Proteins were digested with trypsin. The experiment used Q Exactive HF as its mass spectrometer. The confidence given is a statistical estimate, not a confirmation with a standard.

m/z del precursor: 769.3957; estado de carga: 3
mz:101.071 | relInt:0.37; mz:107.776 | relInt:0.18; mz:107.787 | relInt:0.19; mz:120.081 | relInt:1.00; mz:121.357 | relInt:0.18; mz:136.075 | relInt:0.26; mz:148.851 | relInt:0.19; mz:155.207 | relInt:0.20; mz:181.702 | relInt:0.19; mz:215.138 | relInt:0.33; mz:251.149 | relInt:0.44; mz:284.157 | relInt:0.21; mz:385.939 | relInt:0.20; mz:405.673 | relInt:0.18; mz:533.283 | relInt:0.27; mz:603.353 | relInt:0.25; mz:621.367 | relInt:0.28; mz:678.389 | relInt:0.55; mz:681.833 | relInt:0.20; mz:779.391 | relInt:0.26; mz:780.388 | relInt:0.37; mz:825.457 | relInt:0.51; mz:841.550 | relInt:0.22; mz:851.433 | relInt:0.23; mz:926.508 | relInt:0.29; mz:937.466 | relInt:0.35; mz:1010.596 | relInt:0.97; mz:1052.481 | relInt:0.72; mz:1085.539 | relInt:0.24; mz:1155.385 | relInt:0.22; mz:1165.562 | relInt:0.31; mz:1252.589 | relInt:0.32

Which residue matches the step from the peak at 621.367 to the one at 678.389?
It works out to 57.022, which fits glycine (G) (residue mass 57.021).

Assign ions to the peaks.
779.391 y6; 937.466 y8 +SA; 1052.481 y9 +D; 1165.562 y10 +L; 1252.589 y11 +S; 251.149 b2 +HL; 621.367 b6; 678.389 b7 +G; 825.457 b8 +F; 926.508 b9 +T; 681.833 y12-H2O++; 603.353 b6-H2O; 101.071 immonium Q; 120.081 immonium F

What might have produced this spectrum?
  HLLGSIGFTQSLDSAFEQLDK: 0.99

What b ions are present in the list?
b2, b6, b7, b8 and b9.